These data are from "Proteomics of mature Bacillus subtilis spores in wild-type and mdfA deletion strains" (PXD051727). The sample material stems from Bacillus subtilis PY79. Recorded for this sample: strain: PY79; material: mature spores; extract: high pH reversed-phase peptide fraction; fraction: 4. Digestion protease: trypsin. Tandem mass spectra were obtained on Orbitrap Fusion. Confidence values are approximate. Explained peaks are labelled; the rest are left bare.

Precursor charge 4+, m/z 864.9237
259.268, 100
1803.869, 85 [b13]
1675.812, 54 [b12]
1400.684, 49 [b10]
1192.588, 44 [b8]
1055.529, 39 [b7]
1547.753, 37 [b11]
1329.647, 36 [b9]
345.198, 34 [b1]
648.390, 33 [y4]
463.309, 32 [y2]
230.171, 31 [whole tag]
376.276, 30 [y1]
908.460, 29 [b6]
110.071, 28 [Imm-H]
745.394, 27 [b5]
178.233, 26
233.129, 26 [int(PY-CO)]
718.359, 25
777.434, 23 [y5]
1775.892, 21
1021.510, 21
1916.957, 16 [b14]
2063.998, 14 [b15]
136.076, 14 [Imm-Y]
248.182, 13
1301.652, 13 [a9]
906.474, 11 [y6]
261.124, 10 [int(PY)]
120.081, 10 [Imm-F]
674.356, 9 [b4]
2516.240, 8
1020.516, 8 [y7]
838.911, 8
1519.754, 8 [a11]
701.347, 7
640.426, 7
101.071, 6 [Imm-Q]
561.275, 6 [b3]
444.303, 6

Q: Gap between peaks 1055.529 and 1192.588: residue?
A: Here the gap is 137.059, a match for histidine (H) with its residue mass of 137.059.

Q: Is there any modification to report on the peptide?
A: Yes (a TMT 6/10/11-plex tag on the N-terminus, deamidation on N1, oxidation on M15 and a TMT 6/10/11-plex tag on K25).

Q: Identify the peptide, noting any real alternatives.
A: [TMT6plex]-N[Deamidated]SELAYFHHAFQQIM[Oxidation]PYLNEEGQSK[TMT6plex]
Probability correct: 0.99
Other contenders: -

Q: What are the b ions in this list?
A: b1, b3, b4, b5, b6, b7, b8, b9, b10, b11, b12, b13, b14 and b15.